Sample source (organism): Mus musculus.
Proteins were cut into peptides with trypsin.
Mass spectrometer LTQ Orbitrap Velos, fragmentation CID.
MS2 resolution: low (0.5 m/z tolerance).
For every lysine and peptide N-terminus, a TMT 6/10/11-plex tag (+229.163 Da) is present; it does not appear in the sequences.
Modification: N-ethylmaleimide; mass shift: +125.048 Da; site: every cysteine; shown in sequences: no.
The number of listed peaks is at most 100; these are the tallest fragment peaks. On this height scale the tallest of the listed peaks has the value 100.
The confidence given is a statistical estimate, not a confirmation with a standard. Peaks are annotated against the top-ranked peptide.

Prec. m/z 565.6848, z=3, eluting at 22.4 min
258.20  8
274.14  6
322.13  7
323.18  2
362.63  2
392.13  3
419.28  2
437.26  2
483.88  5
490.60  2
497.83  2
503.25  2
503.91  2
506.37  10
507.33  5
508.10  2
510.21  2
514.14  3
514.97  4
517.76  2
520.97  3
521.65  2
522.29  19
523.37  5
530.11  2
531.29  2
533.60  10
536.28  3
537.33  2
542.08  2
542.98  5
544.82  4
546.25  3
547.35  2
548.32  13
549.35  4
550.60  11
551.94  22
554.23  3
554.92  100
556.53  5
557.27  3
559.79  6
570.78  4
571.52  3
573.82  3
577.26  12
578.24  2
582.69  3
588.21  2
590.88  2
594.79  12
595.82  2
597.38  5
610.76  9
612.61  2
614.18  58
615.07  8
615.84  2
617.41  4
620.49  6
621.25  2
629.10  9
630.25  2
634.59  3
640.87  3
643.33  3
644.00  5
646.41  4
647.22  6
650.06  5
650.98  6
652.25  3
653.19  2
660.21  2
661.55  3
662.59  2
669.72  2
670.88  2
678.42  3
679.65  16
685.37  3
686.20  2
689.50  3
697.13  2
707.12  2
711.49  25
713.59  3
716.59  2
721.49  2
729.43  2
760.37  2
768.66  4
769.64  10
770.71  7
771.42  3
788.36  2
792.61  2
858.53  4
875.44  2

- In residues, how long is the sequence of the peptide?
  10 amino acid residues.

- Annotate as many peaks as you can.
  274.14	y2 +VR
729.43	y6
858.53	y7 +E
554.92	y9^2 +HL
533.60	b5^2
711.49	b8^2 +QVE

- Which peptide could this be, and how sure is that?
  KHLEVQVEVR
Certainty: 0.99

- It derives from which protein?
  Band 4.1-like protein 2 (Epb41l2, O70318), residues 135 to 144.

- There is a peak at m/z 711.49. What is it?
  The peak at m/z 711.49 belongs to b8^2, i.e. the first 8 residues (KHLEVQVE), charge 2+.

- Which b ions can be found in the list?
  b5 and b8.

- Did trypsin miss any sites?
  Yes; the enzyme missed 1, after K1.